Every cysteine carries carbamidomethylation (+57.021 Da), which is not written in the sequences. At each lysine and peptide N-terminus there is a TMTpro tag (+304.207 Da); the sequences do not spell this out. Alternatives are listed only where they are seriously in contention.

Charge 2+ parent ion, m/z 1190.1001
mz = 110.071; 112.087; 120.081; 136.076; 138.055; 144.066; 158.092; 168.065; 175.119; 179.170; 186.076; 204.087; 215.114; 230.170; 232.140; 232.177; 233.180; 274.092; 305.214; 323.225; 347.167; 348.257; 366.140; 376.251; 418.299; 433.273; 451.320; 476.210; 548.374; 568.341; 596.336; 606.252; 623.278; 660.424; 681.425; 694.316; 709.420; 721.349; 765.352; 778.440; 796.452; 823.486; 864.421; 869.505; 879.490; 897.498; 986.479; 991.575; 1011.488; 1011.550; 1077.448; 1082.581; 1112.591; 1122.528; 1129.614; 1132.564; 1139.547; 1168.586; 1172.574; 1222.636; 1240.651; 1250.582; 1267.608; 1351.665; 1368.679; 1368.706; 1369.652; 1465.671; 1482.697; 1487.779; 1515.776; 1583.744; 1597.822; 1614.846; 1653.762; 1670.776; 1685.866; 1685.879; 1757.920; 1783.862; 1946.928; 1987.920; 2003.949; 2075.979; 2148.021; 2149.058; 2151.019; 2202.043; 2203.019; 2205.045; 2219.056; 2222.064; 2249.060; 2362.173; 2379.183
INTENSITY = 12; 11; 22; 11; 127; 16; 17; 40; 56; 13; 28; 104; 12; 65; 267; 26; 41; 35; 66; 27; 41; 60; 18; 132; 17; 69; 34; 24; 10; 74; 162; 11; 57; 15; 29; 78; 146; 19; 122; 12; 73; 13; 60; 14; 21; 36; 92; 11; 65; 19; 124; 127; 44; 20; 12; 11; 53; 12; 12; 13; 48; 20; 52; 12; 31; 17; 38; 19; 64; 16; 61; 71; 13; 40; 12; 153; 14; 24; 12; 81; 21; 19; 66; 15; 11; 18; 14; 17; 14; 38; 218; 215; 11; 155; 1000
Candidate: AGYLSTNTQQFVAAFEDGR
Certainty: 0.99
Molecular formula: C99[13C]7H160N26[15N]2O34
Theoretical neutral mass: 2378.1827 Da
Precursor mass error: +1.2 ppm
Source protein: Plexin-B2 (Plxnb2, A6K7K6)
Position in protein: 208-226
Residues whose order the peaks leave open: none
Peak identities:
| m/z | ion |
|---|---|
| 2379.18 | prec |
| 232.14 | y2 |
| 596.34 | b3 |
| 1670.78 | y15 |
| 709.42 | b4 |
| 376.25 | b1 |
| 765.35 | y7 |
| 1783.86 | y16 |
| 694.32 | y6 |
| 568.34 | a3 |
| 796.45 | b5 |
| 1583.74 | y14 |
| 433.27 | b2 |
| 305.21 | tag ion |
| 2003.95 | y18 |
| 1011.49 | y9 |
| 1482.70 | y13 |
| 1515.78 | b11 |
| 864.42 | y8 |
| 348.26 | a1 |
| 623.28 | y5 |
| 175.12 | y1 |
| 1139.55 | y10 |
| 1267.61 | y11 |
| 1240.65 | b9 |
| 1112.59 | b8 |
| 347.17 | y3 |
| 1614.85 | b12 |
| 897.50 | b6 |
| 681.43 | a4 |
| 476.21 | y4 |
| 1685.88 | b13 |
| 120.08 | immonium F |
| 879.49 | b6-H2O |
| 1946.93 | y17 |
| 1122.53 | y10-NH3 |
| 1250.58 | y11-NH3 |
| 1011.55 | b7 |
| 1465.67 | y13-NH3 |
| 1368.71 | b10 |
| 158.09 | y1-NH3 |
| 1487.78 | a11 |
| 869.51 | a6 |
| 1597.82 | b12-NH3 |
| 1222.64 | b9-H2O |
| 215.11 | y2-NH3 |
| 778.44 | b5-H2O |
| 1653.76 | y15-NH3 |
| 112.09 | immonium R-NH3 |
| 136.08 | immonium Y |
| 606.25 | y5-NH3 |

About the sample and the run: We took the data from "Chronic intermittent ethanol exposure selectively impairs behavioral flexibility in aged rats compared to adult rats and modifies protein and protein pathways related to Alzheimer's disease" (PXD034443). Taxonomy: Rattus norvegicus. Experimental condition: material: hippocampus; time: aged (70 weeks old at start); tmt mix: ethanol gavage and water gavage rats; fraction: 2. The sample was digested using trypsin. Recorded on Q Exactive HF.